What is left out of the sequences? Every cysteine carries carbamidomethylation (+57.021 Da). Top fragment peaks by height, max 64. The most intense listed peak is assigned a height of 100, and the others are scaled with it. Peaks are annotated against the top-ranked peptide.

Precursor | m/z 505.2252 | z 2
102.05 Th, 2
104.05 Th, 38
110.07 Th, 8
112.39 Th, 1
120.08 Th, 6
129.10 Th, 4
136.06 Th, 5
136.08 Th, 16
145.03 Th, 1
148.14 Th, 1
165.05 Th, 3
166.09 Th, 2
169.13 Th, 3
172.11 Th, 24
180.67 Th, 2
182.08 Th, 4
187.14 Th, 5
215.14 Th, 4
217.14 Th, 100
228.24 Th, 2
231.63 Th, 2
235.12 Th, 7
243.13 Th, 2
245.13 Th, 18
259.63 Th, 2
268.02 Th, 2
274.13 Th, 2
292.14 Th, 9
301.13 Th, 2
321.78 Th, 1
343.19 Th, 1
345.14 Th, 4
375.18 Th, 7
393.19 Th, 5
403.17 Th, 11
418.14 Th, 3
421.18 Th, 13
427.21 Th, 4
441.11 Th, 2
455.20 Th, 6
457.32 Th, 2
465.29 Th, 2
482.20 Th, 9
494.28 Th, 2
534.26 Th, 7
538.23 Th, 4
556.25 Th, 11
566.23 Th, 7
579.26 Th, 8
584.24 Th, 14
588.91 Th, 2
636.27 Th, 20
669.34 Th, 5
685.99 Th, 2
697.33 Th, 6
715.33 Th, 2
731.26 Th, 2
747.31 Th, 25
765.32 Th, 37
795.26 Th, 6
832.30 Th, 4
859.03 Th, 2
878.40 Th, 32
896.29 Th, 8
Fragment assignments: 217.14 a2, 104.05 Imm-M, 765.32 y6, 878.40 y7, 747.31 y6-H2O, 636.27 y5, 245.13 b2, 136.08 Imm-Y, 421.18 EGPH internal, 482.20 y3, 292.14 GPH internal, 579.26 y4, 110.07 Imm-H, 235.12 PH internal, 455.20 GPHY internal, 215.14 LE-CO internal, 182.08 y1, 345.14 y2, 301.13 HY internal, 243.13 LE internal, 102.05 Imm-E
Candidate sequences:
* MLEGPHYY - 99%
Molecular formula: C47H64N10O13S; Theoretical neutral mass: 1008.4375 Da; Precursor error: -1.6 ppm; Matched intensity: 66%; From protein: Sortilin (SORT1, Q99523); Organism: Homo sapiens; Measured neutral mass: 1008.436 Da

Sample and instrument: This one is from Homo sapiens. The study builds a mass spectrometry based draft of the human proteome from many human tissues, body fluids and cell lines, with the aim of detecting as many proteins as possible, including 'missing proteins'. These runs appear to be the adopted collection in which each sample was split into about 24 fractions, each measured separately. For these spectra the fragmentation method was HCD.